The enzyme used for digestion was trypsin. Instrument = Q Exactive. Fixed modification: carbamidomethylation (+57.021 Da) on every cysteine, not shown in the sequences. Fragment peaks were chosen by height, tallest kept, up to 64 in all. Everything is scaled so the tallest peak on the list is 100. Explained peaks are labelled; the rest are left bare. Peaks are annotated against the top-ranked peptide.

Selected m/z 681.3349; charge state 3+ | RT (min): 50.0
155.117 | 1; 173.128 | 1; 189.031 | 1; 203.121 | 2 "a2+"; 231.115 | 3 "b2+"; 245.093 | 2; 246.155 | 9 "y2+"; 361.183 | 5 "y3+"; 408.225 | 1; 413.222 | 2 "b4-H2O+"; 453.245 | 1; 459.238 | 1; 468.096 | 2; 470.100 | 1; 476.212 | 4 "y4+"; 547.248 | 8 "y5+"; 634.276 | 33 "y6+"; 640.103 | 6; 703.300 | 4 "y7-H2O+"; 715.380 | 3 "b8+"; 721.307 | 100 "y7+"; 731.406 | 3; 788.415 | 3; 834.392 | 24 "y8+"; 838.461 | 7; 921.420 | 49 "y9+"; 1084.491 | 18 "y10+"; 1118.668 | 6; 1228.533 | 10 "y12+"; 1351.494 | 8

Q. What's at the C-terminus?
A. That is arginine (R).

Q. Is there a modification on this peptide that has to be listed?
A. No reportable modification.

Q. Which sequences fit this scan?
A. VMLSLGGGVGSYSLSSADDAR (0.99)

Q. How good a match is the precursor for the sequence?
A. Calculated m/z 681.3335 implies an error of +2.1 ppm.

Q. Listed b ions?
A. b2 and b8.

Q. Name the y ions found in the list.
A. y2, y3, y4, y5, y6, y7, y8, y9, y10 and y12.

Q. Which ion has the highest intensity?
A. m/z: 721.307 | Ion: y7+ | Description: the last 7 residues (SSADDAR), charge 1+